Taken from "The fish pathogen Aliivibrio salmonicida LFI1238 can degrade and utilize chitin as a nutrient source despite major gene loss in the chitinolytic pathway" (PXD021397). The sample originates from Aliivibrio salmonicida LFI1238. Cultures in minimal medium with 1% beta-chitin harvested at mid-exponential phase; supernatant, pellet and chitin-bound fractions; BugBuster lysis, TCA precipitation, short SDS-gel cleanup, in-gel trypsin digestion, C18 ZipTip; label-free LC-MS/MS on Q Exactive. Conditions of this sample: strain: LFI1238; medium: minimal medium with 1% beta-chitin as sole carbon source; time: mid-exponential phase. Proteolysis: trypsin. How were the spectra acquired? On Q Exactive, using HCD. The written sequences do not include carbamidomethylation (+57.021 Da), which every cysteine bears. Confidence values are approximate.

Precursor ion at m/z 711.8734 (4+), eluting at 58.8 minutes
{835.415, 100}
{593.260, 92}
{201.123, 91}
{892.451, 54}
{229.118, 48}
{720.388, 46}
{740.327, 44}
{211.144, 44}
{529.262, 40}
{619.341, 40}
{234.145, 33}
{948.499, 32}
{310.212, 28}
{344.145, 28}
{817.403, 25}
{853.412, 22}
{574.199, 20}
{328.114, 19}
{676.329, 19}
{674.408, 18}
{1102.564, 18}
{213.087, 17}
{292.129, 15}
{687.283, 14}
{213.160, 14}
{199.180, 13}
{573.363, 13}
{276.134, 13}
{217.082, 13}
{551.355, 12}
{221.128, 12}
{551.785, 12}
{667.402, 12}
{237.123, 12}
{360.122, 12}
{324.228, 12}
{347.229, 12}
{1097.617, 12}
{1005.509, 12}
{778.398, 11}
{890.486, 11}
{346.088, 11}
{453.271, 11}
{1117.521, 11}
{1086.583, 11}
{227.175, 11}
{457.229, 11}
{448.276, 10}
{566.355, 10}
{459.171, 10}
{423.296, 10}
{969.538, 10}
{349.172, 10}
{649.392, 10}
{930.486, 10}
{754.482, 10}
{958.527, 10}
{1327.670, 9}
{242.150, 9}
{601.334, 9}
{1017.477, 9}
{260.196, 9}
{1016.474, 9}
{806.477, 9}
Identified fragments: y2 +SK 234.145, y3 +L 347.229, y4 +T 448.276, y6 +GN 619.341, y7 +T 720.388, y8 +D 835.415, y9 +I 948.499, b2 +DL 229.118, b3 +D 344.145, b4 +D 459.171, b5 +D 574.199, b6 +I 687.283, b12 1327.670, b16(2+) 892.451, y6-H2O 601.334, y8-H2O 817.403, y9-H2O 930.486, a2 201.123, internal LL-CO 199.180, internal VL 213.160, internal DT 217.082, internal LL 227.175, internal DDD 346.088, internal LVED 457.229
Peptide: DLDDDIKGKDVLLVEDIIDTGNTLSK
Estimated confidence: firm
Modifications: none
Chemical formula: C122H206N30O47
Calculated monoisotopic mass: 2843.4652 Da
Precursor error: -0.2 ppm
Bond coverage: 14 of 25
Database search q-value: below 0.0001
Protein match: Hypoxanthine phosphoribosyltransferase (hpt, B6ELF0)
Residues: 84-109
Organism: Aliivibrio salmonicida
Further peaks fit a co-eluting peptide: GAYPLVLQTATYLFPM(+15.99)DSK, 3+, precursor 711.03. Ions: b3 292.129, y3 349.172, y5 593.260, y6 740.327, y7 853.412, y8 1016.474, y9 1117.521